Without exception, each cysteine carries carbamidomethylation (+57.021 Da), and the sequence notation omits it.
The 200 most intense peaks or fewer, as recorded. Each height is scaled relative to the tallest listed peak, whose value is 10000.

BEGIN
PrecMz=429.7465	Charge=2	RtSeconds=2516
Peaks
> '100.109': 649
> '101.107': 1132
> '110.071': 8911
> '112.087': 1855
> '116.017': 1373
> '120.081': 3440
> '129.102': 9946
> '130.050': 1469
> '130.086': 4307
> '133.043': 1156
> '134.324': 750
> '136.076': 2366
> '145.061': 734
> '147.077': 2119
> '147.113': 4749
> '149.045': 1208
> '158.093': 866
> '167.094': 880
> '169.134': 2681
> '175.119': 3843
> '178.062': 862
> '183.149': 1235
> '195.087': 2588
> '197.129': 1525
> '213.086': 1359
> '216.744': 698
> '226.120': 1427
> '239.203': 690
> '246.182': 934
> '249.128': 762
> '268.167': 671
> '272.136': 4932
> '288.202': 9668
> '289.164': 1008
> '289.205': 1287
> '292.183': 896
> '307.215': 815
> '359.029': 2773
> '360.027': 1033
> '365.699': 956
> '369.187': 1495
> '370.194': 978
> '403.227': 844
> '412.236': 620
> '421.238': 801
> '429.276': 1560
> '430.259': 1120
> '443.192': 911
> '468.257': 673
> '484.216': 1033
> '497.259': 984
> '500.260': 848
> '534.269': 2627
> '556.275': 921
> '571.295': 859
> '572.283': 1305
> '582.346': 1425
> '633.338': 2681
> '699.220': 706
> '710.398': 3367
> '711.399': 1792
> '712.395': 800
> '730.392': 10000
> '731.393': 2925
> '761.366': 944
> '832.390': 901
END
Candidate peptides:
1. KPVMDLR	very high, 99%
Molecular formula: C37H67N11O10S
Precursor error: -1.0 ppm
Explained intensity: 31%
Bond coverage: 6 of 6
Protein: Dihydrolipoyllysine-residue succinyltransferase component of 2-oxoglutarate dehydrogenase complex (sucB, Q1LLP8)
Residues: 225-231
Organism: Cupriavidus metallidurans
Precursor neutral mass: 857.478 Da
Peptide ends: one end was not made by the enzyme
Fragment annotation: a1 101.107 | immonium R-17 112.087 | y1-17 158.093 | y1 175.119 | y2 288.202 | y2+i 289.205 | b3-18 307.215 | y6(2+) 365.699 | y3 403.227 | p-17(2+) 421.238 | y4 534.269 | b5 571.295 | y5 633.338 | y6 730.392 | y6+i 731.393

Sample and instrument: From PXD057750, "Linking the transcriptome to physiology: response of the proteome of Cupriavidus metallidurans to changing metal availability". The specimen is from Cupriavidus metallidurans CH34. Recorded for this sample: medium: Tris-buffered mineral salt medium with sodium gluconate. The proteins were cleaved with trypsin. The mass spectrometer used was Orbitrap Exploris 480, with HCD as the fragmentation method.